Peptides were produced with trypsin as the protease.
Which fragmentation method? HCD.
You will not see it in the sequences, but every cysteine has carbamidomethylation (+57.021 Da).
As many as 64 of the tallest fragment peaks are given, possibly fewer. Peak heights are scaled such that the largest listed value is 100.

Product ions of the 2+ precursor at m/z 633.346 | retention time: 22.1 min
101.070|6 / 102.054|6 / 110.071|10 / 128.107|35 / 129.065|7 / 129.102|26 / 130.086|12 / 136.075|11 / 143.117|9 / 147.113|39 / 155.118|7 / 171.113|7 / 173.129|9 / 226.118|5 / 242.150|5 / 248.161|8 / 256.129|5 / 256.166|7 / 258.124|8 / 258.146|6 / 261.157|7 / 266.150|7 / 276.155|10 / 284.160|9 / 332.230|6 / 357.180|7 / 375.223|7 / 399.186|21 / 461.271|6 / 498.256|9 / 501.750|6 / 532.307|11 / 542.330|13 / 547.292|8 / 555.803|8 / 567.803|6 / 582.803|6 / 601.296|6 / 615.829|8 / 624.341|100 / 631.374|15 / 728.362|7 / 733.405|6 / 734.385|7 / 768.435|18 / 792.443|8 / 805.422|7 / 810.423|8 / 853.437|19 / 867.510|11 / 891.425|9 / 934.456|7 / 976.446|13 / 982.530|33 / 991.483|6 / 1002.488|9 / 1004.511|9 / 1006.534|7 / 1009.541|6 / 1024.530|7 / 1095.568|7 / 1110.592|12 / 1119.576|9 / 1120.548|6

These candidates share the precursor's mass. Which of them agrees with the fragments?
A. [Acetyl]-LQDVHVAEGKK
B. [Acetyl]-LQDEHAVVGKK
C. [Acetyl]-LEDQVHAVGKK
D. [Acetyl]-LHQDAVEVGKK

A
b and y ions matched to peaks: 18 for A, 11 for B, 7 for C and 7 for D.

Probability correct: 99%
Interpreted peaks:
101.070  imm(Q)
102.054  imm(E)
110.071  imm(H)
128.107  a1
129.102  y1-H2O
130.086  y1-NH3
143.117  internal VA-CO
147.113  y1
171.113  internal VA
256.166  a2
258.146  y5-NH3(2+)
266.150  b2-H2O
284.160  b2
332.230  y3
399.186  b3
461.271  y4
498.256  b4
532.307  y5
547.292  y10-NH3(2+)
555.803  y10(2+)
624.341  parent-H2O(2+)
631.374  y6
734.385  b6
768.435  y7
805.422  b7
867.510  y8
934.456  b8
982.530  y9
991.483  b9
1110.592  y10
1119.576  b10